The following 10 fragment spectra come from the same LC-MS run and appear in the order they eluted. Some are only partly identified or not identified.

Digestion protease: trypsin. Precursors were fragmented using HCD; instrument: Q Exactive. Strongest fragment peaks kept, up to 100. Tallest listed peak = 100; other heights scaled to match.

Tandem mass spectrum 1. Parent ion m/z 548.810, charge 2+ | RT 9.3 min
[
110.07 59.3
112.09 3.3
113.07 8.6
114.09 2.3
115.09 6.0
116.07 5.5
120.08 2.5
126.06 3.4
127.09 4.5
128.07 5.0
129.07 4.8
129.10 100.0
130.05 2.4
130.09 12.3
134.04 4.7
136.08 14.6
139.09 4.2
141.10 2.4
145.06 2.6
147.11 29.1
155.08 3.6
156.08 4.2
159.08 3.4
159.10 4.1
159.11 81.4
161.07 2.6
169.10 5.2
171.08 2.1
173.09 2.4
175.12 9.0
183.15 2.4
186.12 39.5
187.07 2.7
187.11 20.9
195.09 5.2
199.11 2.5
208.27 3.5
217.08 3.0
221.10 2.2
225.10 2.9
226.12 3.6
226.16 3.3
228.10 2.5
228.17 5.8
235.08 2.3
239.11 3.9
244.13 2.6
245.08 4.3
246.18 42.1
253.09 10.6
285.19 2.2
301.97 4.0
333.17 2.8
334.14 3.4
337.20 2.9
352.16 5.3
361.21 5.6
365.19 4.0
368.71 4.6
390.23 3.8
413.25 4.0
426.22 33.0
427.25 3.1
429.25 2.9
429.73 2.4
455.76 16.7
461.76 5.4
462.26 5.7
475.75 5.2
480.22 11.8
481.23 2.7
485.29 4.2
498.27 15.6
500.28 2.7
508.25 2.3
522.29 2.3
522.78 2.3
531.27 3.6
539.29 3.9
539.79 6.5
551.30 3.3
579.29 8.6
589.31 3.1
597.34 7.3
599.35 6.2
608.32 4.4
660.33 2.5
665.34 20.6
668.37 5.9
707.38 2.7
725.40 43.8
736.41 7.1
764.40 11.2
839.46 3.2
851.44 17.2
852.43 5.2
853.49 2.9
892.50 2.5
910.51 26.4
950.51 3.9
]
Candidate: SVGKGAVHDVK (prob. 99%)
Modifications: none; Monoisotopic mass: 1095.6037 Da; Intensity explained: 70%
Explained peaks: 129.10 -> y1-H2O; 159.11 -> a2; 110.07 -> immonium H; 725.40 -> y7; 246.18 -> y2; 186.12 -> int(GK); 426.22 -> b9^2; 147.11 -> y1; 910.51 -> y9; 187.11 -> b2; 851.44 -> b9; 455.76 -> y9^2; 498.27 -> y4; 130.09 -> y1-NH3; 253.09 -> int(HD); 597.34 -> y5; 736.41 -> b8; 599.35 -> b7; 668.37 -> y6; 228.17 -> y2-H2O; 361.21 -> y3; 352.16 -> int(VHD); 169.10 -> b2-H2O; 475.75 -> b10^2; 129.07 -> int(GA); 368.71 -> b8^2; 365.19 -> int(GAVH); 950.51 -> b10; 226.12 -> b3-H2O; 427.25 -> y8^2; 225.10 -> int(HD-CO); 429.25 -> b5; 853.49 -> y8; 500.28 -> b6; 707.38 -> y7-H2O; 244.13 -> b3; 892.50 -> y9-H2O; 285.19 -> int(VGK)

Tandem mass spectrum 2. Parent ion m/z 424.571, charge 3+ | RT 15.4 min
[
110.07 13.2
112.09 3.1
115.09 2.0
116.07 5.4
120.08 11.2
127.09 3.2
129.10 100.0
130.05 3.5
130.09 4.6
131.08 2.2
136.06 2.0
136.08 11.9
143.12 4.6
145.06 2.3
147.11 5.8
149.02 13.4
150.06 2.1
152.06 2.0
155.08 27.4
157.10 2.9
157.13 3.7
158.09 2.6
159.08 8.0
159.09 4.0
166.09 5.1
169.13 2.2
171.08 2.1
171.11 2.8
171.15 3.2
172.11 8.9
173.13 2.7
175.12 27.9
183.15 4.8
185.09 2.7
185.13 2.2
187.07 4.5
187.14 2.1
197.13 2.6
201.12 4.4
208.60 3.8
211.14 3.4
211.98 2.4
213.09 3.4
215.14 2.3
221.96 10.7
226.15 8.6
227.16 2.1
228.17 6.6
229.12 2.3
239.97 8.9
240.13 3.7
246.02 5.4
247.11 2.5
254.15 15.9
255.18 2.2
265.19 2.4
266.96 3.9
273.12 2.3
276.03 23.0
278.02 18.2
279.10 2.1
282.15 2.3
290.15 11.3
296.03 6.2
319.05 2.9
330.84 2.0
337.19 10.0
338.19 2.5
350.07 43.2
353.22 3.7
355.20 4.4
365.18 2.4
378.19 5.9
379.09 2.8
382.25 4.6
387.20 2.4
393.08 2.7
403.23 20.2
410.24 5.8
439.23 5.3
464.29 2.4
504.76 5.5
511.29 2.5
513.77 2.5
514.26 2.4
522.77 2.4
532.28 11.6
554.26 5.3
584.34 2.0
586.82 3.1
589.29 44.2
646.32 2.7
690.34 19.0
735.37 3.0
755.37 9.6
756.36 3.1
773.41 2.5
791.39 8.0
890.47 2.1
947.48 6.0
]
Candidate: VKPGVTTGELDR (prob. 99%)
Modifications: none; Monoisotopic mass: 1270.6881 Da; Intensity explained: 28%
Explained peaks: 589.29 -> y5; 175.12 -> y1; 403.23 -> y3; 690.34 -> y6; 254.15 -> int(PGV); 532.28 -> y4; 290.15 -> y2; 791.39 -> y7; 228.17 -> b2; 947.48 -> y9; 382.25 -> b4; 355.20 -> int(PGVT); 211.14 -> b2-NH3; 586.82 -> y11^2; 112.09 -> immonium R-NH3; 158.09 -> y1-NH3; 513.77 -> y10-H2O^2; 464.29 -> b5-NH3; 522.77 -> y10^2; 514.26 -> y4-H2O; 387.20 -> y7-H2O^2; 273.12 -> y2-NH3; 890.47 -> y8

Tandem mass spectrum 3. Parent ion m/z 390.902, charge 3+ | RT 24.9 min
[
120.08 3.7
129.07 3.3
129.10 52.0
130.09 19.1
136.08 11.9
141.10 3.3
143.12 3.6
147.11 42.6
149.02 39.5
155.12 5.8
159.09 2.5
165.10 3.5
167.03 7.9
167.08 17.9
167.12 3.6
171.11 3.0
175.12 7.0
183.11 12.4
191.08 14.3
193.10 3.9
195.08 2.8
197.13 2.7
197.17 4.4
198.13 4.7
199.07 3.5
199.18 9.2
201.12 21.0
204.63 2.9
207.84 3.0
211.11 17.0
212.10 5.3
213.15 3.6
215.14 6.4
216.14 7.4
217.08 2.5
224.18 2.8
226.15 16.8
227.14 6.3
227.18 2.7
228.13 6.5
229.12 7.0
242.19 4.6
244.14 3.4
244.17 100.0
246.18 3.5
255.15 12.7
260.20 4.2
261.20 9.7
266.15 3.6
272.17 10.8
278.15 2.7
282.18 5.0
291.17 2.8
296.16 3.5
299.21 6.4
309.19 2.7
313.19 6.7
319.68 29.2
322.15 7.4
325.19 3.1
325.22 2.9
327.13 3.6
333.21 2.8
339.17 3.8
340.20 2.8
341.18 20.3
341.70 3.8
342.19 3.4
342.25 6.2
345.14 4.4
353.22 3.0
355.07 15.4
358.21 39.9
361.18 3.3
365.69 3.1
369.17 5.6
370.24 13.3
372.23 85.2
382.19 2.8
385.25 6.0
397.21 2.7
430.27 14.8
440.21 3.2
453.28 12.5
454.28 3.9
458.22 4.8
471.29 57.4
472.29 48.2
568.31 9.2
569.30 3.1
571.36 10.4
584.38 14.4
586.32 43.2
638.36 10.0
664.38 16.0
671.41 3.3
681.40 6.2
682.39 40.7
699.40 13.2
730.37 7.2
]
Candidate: KLGATDLINPK isolated at M+1 (prob. 99%)
Modifications: none; Monoisotopic mass: 1168.6816 Da; Intensity explained: 42%
Explained peaks: 244.17 -> y2; 471.29 -> b5; 129.10 -> y1-H2O; 586.32 -> b6; 147.11 -> y1; 358.21 -> y3; 341.18 -> y3-NH3; 130.09 -> y1-NH3; 226.15 -> y2-H2O; 584.38 -> y5; 370.24 -> b4; 699.40 -> b7; 453.28 -> b5-H2O; 568.31 -> b6-H2O; 299.21 -> b3; 681.40 -> b7-H2O; 282.18 -> b3-NH3; 242.19 -> b2; 345.14 -> int(GATD); 671.41 -> a7; 141.10 -> b3-H2O^2; 325.19 -> int(INP); 353.22 -> b4-NH3; 224.18 -> b2-H2O; 340.20 -> y3-H2O

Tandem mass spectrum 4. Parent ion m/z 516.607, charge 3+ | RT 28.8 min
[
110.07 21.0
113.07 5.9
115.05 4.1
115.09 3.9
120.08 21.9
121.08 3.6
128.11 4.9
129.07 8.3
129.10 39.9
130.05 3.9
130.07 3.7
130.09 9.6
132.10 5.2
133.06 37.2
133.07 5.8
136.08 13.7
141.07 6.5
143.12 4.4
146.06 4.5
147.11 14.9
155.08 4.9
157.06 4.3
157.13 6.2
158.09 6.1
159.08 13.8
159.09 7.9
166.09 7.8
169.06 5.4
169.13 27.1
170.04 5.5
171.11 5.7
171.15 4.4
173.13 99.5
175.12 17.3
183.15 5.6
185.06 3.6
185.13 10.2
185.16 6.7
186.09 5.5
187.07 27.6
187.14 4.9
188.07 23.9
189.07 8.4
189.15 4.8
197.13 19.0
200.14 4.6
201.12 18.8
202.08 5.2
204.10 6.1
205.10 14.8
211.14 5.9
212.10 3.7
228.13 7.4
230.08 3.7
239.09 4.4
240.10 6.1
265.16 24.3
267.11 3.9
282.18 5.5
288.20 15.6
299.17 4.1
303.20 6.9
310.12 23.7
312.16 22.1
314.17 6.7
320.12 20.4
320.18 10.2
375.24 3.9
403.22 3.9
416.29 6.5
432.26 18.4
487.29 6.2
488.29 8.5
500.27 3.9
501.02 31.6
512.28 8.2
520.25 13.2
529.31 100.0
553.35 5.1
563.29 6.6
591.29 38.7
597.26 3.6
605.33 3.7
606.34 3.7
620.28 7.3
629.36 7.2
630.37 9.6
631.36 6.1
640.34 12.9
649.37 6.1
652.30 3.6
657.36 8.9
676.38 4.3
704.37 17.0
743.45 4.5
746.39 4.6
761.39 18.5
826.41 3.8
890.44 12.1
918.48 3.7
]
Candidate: DGHPLAIGEQPGSLR isolated at M+1 (prob. 99%)
Modifications: none; Monoisotopic mass: 1545.7900 Da; Intensity explained: 32%
Explained peaks: 529.31 -> y5; 591.29 -> b6; 265.16 -> y5^2; 310.12 -> b3; 110.07 -> immonium H; 761.39 -> b8; 432.26 -> y4; 175.12 -> y1; 704.37 -> b7; 288.20 -> y2; 520.25 -> b5; 640.34 -> y6-NH3; 890.44 -> b9; 320.18 -> y6-H2O^2; 512.28 -> y5-NH3; 563.29 -> a6; 158.09 -> y1-NH3; 282.18 -> int(PLA); 676.38 -> a7; 375.24 -> y3; 826.41 -> y8-NH3

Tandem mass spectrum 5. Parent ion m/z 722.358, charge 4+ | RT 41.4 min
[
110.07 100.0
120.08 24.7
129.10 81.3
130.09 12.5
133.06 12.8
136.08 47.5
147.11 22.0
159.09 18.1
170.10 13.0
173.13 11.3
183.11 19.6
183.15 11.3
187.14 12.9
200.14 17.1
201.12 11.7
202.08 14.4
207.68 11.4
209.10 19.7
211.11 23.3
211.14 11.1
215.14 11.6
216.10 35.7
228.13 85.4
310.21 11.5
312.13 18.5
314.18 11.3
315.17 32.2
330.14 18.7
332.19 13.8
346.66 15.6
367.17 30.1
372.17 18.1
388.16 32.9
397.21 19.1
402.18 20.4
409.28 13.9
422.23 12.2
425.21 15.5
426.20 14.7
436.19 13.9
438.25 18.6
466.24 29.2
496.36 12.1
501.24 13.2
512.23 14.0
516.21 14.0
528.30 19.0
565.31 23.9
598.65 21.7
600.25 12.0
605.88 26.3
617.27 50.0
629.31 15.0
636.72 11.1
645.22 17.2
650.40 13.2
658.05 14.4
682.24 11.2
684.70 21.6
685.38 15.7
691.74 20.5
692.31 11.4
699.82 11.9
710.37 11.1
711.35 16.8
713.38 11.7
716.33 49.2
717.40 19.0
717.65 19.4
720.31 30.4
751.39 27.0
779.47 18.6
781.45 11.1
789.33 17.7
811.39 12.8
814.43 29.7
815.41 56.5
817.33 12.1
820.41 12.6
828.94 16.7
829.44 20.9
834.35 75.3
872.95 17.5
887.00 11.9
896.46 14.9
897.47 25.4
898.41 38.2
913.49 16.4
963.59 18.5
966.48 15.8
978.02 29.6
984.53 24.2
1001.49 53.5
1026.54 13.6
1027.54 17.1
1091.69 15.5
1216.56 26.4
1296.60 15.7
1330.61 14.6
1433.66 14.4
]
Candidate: YAHAGGYNPPIVVIHGNQVSDLADSYK isolated at M+1 (prob. 85%)
Modifications: none; Monoisotopic mass: 2884.4144 Da; Intensity explained: 31%
Explained peaks: 110.07 -> immonium H; 129.10 -> y1-H2O; 834.35 -> b8; 815.41 -> b16-NH3^2; 136.08 -> immonium Y; 898.41 -> y8; 720.31 -> b7; 978.02 -> y18^2; 147.11 -> y1; 684.70 -> y19^3; 397.21 -> y3; 372.17 -> b3; 872.95 -> y16^2; 1296.60 -> y12; 1433.66 -> y13; 512.23 -> y4; 409.28 -> int(PIVV); 1026.54 -> y19^2; 811.39 -> y7; 130.09 -> y1-NH3; 817.33 -> b8-NH3; 310.21 -> int(PIV); 692.31 -> a7

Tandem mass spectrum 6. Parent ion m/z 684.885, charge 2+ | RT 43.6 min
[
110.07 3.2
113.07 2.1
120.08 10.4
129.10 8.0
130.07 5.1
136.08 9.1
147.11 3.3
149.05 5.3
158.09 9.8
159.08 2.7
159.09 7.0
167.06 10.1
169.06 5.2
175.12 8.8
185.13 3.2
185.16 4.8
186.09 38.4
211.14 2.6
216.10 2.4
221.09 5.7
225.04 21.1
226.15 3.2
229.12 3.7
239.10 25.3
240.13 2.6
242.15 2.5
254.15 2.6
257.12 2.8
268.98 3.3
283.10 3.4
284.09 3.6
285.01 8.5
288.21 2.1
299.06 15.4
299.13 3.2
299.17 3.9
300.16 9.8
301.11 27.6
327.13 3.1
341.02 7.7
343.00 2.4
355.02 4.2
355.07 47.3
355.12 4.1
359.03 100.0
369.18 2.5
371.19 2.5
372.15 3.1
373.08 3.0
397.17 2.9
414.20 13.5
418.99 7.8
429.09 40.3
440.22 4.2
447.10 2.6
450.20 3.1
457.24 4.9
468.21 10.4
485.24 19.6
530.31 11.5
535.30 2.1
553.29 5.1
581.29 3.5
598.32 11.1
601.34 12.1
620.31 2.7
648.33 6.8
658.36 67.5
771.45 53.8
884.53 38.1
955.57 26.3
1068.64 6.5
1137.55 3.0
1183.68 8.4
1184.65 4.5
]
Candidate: NADLAIIGAGGAGLR (prob. 99%)
Modifications: none; Monoisotopic mass: 1367.7521 Da; Intensity explained: 49%
Explained peaks: 658.36 -> y8; 771.45 -> y9; 186.09 -> b2; 884.53 -> y10; 301.11 -> b3; 955.57 -> y11; 485.24 -> b5; 414.20 -> b4; 601.34 -> y7; 530.31 -> y6; 598.32 -> b6; 468.21 -> b5-NH3; 158.09 -> a2; 300.16 -> int(ADL); 175.12 -> y1; 1183.68 -> y13; 1068.64 -> y12; 169.06 -> b2-NH3; 457.24 -> a5; 299.17 -> int(IGAG); 229.12 -> int(DL); 284.09 -> b3-NH3; 581.29 -> b6-NH3; 283.10 -> b3-H2O; 185.13 -> int(LA); 397.17 -> b4-NH3; 242.15 -> int(IGA); 371.19 -> int(ADLA); 288.21 -> y2

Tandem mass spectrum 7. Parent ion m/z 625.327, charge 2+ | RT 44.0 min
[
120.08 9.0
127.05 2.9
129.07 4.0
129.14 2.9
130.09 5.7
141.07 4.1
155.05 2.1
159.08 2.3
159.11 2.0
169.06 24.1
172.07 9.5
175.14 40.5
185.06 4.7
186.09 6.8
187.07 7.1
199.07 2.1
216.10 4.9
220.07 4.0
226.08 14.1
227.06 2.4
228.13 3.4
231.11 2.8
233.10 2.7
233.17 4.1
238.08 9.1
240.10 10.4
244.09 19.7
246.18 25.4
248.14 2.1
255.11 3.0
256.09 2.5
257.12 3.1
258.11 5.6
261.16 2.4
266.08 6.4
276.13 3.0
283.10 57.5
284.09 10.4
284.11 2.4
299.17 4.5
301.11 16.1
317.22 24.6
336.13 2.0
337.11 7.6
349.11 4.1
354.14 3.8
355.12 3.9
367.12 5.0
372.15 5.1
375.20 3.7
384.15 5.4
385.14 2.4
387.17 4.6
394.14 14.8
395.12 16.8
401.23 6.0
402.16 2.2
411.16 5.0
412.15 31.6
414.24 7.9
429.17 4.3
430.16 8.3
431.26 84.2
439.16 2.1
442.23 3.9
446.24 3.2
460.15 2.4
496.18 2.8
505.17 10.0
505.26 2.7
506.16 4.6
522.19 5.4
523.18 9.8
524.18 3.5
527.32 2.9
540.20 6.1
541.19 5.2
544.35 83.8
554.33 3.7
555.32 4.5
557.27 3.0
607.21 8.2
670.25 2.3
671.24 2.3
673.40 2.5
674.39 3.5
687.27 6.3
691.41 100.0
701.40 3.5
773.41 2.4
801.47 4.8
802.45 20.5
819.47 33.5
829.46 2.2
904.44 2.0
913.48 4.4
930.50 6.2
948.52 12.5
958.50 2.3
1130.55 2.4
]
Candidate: NEGEKM[+15.9949]IIGNK isolated at M+1 (prob. 75%) or ENGEKM[+15.9949]IIGNK isolated at M+1 (prob. 15%)
Explained peaks for the leading candidate: 431.26 -> y4; 544.35 -> y5; 283.10 -> b3-H2O; 819.47 -> y7; 412.15 -> b4-H2O; 169.06 -> int(EG-H2O); 802.45 -> y7-NH3; 244.09 -> b2; 301.11 -> b3; 226.08 -> b2-H2O; 948.52 -> y8; 284.09 -> b3-NH3; 172.07 -> int(GN); 430.16 -> b4; 414.24 -> y4-NH3; 187.07 -> int(EG); 687.27 -> b6-H2O; 930.50 -> y8-H2O; 130.09 -> y1-NH3; 216.10 -> a2; 527.32 -> y5-NH3; 227.06 -> b2-NH3; 159.08 -> int(EG-CO); 402.16 -> a4

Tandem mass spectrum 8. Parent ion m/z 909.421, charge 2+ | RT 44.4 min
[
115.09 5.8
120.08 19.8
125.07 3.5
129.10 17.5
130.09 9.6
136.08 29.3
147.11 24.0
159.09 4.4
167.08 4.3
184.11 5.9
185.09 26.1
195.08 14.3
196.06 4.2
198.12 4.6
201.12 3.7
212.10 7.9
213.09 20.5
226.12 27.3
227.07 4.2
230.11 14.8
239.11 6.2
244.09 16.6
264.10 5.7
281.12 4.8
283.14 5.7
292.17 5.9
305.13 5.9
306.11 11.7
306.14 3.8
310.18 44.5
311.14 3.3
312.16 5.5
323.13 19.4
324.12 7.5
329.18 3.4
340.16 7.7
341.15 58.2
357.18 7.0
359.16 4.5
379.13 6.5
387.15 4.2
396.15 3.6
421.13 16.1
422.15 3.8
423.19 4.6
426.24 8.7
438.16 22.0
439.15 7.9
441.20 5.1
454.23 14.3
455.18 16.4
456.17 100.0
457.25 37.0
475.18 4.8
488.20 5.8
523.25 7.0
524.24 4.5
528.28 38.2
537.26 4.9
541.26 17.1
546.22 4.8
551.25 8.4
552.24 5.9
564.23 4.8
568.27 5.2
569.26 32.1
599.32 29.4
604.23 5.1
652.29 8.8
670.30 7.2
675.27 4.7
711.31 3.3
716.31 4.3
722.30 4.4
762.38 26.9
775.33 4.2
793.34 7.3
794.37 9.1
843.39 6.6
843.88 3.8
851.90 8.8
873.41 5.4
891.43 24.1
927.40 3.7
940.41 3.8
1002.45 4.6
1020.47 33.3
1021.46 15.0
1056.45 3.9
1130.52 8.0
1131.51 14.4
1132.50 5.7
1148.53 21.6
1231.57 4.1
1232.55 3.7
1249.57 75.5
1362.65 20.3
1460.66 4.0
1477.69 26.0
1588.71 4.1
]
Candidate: N[+0.9840]PQDITQEEYAAFYK (prob. 95%)
Modifications: deamidation on N1; Monoisotopic mass: 1816.8156 Da; Intensity explained: 79%
Explained peaks: 456.17 -> b4; 1249.57 -> y10; 341.15 -> b3; 310.18 -> y2; 528.28 -> y4; 457.25 -> y3; 1020.47 -> y8; 569.26 -> b5; 599.32 -> y5; 136.08 -> immonium Y; 226.12 -> int(PQ); 762.38 -> y6; 185.09 -> a2; 1477.69 -> y12; 891.43 -> y7; 147.11 -> y1; 438.16 -> b4-H2O; 1148.53 -> y9; 213.09 -> b2; 1362.65 -> y11; 120.08 -> immonium F; 323.13 -> b3-H2O; 129.10 -> y1-H2O; 541.26 -> a5; 244.09 -> int(QD); 230.11 -> int(TQ); 195.08 -> b2-H2O; 454.23 -> int(PQDI); 130.09 -> y1-NH3; 794.37 -> y13-H2O^2; 652.29 -> b6-H2O; 851.90 -> y14^2; 551.25 -> b5-H2O; 1130.52 -> y9-H2O; 439.15 -> b4-NH3; 212.10 -> int(TQ-H2O); 324.12 -> b3-NH3; 670.30 -> b6; 357.18 -> int(QDI); 843.39 -> y14-NH3^2; 292.17 -> y2-H2O; 488.20 -> int(TQEE); 283.14 -> int(FY-CO); 873.41 -> y7-H2O; 198.12 -> int(PQ-CO); 359.16 -> int(TQE); 387.15 -> int(QEE); 196.06 -> b2-NH3; 1231.57 -> y10-H2O; 1588.71 -> y13-NH3; 1460.66 -> y12-NH3; 1056.45 -> b9; 306.14 -> int(YAA); 1232.55 -> y10-NH3; 927.40 -> b8; 311.14 -> int(FY)

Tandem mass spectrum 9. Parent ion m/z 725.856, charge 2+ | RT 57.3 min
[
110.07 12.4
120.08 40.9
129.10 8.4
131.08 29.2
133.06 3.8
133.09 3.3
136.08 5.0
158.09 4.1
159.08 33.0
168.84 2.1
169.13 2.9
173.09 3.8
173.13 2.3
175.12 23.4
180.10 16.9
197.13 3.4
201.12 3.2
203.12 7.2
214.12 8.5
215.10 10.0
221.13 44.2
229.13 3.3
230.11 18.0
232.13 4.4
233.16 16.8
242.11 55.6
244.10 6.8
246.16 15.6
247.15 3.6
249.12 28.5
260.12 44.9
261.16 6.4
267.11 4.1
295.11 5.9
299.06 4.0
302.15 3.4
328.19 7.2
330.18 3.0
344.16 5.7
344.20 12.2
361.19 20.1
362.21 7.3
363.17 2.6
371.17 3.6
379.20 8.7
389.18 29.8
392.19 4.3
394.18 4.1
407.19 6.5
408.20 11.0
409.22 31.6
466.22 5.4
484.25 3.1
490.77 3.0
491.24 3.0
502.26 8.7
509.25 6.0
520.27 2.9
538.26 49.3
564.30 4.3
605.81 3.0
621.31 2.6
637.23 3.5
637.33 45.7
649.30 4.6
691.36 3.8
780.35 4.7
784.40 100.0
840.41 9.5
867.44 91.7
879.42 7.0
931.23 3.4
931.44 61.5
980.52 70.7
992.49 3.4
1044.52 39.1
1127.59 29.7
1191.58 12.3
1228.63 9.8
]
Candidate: SATFLM[+15.9949]FVEYAR (prob. 99%)
Modifications: oxidation on M6; Monoisotopic mass: 1449.6962 Da; Intensity explained: 82%
Explained peaks: 784.40 -> y6; 867.44 -> y7-CH4SO; 980.52 -> y8-CH4SO; 931.44 -> y7; 242.11 -> b3-H2O; 538.26 -> y4; 637.33 -> y5; 260.12 -> b3; 221.13 -> int(TF-CO); 120.08 -> immonium F; 1044.52 -> y8; 159.08 -> b2; 409.22 -> y3; 389.18 -> b4-H2O; 1127.59 -> y9-CH4SO; 131.08 -> a2; 249.12 -> int(TF); 175.12 -> y1; 233.16 -> int(FL-CO); 246.16 -> y2; 1191.58 -> y9; 344.20 -> int(TFL-H2O); 408.20 -> int(FLM[+15.9949]); 1228.63 -> y10-CH4SO; 502.26 -> b5-H2O; 379.20 -> a4; 362.21 -> int(TFL); 407.19 -> b4; 261.16 -> int(FL); 295.11 -> int(M[+15.9949]F); 466.22 -> y7^2; 136.08 -> immonium Y; 649.30 -> b6-H2O; 232.13 -> a3; 392.19 -> y3-NH3; 267.11 -> int(M[+15.9949]F-CO); 158.09 -> y1-NH3; 394.18 -> int(M[+15.9949]FV); 173.09 -> int(AT); 247.15 -> int(FV); 229.13 -> y2-NH3

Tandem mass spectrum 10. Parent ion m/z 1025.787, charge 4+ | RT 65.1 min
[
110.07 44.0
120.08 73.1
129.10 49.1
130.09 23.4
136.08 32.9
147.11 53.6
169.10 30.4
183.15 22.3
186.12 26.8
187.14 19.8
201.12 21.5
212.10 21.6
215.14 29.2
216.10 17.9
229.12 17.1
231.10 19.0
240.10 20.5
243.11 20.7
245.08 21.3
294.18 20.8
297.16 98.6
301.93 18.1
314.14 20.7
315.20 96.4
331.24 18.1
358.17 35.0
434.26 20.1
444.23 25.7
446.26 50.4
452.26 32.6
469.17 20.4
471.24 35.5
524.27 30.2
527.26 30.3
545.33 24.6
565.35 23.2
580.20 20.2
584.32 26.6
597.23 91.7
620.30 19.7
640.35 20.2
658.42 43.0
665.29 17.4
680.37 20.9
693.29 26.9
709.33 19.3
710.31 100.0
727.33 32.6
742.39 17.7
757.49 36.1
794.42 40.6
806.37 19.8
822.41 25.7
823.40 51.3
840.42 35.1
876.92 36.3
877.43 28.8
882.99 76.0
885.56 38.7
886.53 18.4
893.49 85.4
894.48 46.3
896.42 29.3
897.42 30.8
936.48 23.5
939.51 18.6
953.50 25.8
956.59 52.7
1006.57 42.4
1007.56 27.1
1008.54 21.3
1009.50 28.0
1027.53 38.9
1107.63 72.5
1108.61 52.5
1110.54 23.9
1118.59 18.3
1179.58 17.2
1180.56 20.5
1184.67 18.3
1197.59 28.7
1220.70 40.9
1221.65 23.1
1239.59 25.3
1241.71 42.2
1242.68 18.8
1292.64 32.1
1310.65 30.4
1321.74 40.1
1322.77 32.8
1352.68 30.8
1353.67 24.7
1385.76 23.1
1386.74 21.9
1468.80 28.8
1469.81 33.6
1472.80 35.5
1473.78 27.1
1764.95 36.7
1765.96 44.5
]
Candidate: ISEETHQALTELSQNAGYPITETLSGSGDLAQVLVDAIK isolated at M+1 (prob. 80%) or ISEETHQALTELSQN[+0.9840]AGYPITETLSGSGDLAQVLVDAIK (prob. 5%)
Explained peaks for the leading candidate: 147.11 -> y1; 956.59 -> y9; 446.26 -> y4; 129.10 -> y1-H2O; 110.07 -> immonium H; 658.42 -> y6; 1241.71 -> y12; 885.56 -> y8; 876.92 -> b16^2; 757.49 -> y7; 1472.80 -> y15; 136.08 -> immonium Y; 897.42 -> b8 iso1; 1352.68 -> b12; 896.42 -> b8; 1009.50 -> b9; 1239.59 -> b11; 545.33 -> y5; 1110.54 -> b10; 130.09 -> y1-NH3; 1385.76 -> y14; 201.12 -> b2; 243.11 -> int(NAG); 620.30 -> b11^2; 1184.67 -> y11; 331.24 -> y3